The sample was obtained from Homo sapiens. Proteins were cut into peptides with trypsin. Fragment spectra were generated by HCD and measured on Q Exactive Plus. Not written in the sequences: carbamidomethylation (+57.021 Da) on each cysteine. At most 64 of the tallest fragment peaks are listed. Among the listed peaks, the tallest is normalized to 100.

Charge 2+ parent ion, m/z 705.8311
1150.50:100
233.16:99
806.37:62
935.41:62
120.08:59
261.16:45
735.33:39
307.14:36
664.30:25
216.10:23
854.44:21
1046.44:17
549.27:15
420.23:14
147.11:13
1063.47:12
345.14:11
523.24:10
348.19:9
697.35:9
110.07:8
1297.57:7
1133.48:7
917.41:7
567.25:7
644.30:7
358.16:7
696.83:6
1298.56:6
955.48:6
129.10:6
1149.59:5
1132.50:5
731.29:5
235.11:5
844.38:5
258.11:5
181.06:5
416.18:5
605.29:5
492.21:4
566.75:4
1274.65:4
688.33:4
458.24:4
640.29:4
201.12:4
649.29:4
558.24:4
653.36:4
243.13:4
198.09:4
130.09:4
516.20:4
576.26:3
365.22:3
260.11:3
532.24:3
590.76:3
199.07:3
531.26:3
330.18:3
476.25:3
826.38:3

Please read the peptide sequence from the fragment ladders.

Taking the precursor at m/z 705.8311 with its charge of 2+, we get a neutral mass of 1409.648 Da.

y ladder (C-terminus first), start = water + proton (19.018):
y1 147.11: +128.09 = K
y2 307.14: +160.03 = C(+57.02)
y3 420.23: +113.09 = L/I
y4 549.27: +129.04 = E
y5 664.30: +115.03 = D
y6 735.33: +71.03 = A
y7 806.37: +71.04 = A
y8 935.41: +129.04 = E
y9 1063.47: +128.06 = Q
y10 1150.50: +87.03 = S
y11 1297.57: +147.07 = F
Last y ion to whole peptide (MH+): 113.08 = L/I

b ions: N-terminus first, starting mass one proton (1.007):
b2 261.16: +260.15 = possibly F + L/I (order not shown)
b3 348.19: +87.03 = S
b4 476.25: +128.06 = Q
b5 605.29: +129.04 = E

LFSQEAADEICK matches; calculated mass 1409.650 Da. These steps cannot tell L from I.

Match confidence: 99%
Fragment annotation: 120.08 imm F, 129.10 y1-H2O, 130.09 y1-NH3, 147.11 y1, 198.09 int(SQ-H2O), 216.10 int(SQ), 233.16 a2, 235.11 int(FS), 243.13 int(EI), 258.11 int(QE), 261.16 b2, 307.14 y2, 330.18 b3-H2O, 345.14 int(SQE), 348.19 b3, 358.16 int(DEI), 416.18 int(SQEA), 420.23 y3, 458.24 b4-H2O, 476.25 b4, 492.21 int(FSQE), 523.24 y9-H2O^2, 531.26 y4-H2O, 532.24 y9^2, 549.27 y4, 566.75 y10-H2O^2, 567.25 y10-NH3^2, 605.29 b5, 640.29 y11-H2O^2, 649.29 y11^2, 664.30 y5, 696.83 p-H2O^2, 735.33 y6, 806.37 y7, 844.38 b8-H2O, 917.41 y8-H2O, 935.41 y8, 1046.44 y9-NH3, 1063.47 y9, 1132.50 y10-H2O, 1133.48 y10-NH3, 1150.50 y10, 1297.57 y11